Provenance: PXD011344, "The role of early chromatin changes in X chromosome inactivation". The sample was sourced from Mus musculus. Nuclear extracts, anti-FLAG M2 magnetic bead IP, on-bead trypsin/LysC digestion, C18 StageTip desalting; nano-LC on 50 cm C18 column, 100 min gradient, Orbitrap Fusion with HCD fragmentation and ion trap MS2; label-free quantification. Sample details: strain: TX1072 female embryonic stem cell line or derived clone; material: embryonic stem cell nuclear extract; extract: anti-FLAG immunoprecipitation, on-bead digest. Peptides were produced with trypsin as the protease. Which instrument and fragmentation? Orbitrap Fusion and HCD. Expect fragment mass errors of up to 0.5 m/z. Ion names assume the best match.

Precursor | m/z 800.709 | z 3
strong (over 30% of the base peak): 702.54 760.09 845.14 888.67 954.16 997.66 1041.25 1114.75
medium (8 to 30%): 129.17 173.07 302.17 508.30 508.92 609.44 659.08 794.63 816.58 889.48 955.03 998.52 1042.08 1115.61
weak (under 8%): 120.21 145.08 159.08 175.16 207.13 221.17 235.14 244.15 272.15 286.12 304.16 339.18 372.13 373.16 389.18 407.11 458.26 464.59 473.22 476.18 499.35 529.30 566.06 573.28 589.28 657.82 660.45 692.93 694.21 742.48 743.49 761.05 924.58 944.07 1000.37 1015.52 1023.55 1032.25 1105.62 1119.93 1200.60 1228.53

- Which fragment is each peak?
  m/z 120.21: imm F
m/z 173.07: b2
m/z 175.16: y1
m/z 302.17: b3-H2O
m/z 389.18: b4-H2O
m/z 407.11: b4
m/z 476.18: b5-H2O
m/z 508.30: y10²⁺
m/z 529.30: y5
m/z 609.44: y12²⁺
m/z 659.08: y13²⁺
m/z 702.54: y14²⁺
m/z 742.48: y7
m/z 760.09: y15²⁺
m/z 794.63: prec-H2O³⁺
m/z 816.58: y16²⁺
m/z 845.14: y17²⁺
m/z 888.67: y18²⁺
m/z 954.16: y19²⁺
m/z 997.66: y20²⁺
m/z 1015.52: y10
m/z 1041.25: y21²⁺
m/z 1114.75: y22²⁺
m/z 1200.60: y12-NH3

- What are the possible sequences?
  ATFSSMSGLDSVSDSGEGRGSPLR - firm, 99%

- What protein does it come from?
  LIM domain only 7 (Lmo7, A0AAQ4VMW3), residues 1000 to 1023.

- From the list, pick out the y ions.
  y1, y5, y7, y10, y12, y13, y14, y15, y16, y17, y18, y19, y20, y21 and y22.